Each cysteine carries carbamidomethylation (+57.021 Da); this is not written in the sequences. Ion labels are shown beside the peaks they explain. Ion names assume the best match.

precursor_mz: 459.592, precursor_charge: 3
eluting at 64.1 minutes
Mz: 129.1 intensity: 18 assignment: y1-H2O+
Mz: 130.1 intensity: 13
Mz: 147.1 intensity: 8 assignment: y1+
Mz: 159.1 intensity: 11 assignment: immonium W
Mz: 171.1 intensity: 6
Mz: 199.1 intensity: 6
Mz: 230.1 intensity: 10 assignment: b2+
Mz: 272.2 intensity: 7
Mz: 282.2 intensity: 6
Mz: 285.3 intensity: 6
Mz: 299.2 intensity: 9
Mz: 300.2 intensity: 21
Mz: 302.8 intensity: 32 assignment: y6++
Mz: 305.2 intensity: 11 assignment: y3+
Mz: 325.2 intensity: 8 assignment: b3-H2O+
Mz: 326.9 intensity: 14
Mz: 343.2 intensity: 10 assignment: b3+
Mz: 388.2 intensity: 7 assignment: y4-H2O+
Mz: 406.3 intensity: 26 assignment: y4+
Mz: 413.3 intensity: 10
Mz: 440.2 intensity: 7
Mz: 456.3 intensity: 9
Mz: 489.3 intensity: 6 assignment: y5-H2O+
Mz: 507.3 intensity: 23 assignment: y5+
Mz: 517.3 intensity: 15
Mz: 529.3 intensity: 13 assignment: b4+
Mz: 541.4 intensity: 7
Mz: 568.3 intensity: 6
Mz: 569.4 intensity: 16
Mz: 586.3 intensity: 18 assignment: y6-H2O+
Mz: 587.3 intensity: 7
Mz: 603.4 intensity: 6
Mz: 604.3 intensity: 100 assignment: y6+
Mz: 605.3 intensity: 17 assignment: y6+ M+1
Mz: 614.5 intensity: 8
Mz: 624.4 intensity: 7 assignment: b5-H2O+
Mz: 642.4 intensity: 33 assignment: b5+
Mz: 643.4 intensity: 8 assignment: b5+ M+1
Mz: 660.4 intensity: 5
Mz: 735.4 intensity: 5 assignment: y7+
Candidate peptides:
  TKLWLMPTTGTK (confidence 99%)
Theoretical neutral mass: 1375.7534 Da
Backbone bonds with an ion: 9 of 11
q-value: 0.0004

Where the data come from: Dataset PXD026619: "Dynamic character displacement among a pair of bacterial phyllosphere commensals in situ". Species listed for the study: Rhizobium sp. Leaf68 and Sphingomonas sp. Leaf257. The peptides result from digestion with trypsin. Acquired on Orbitrap Fusion with HCD. Expect fragment mass errors of up to 0.5 m/z.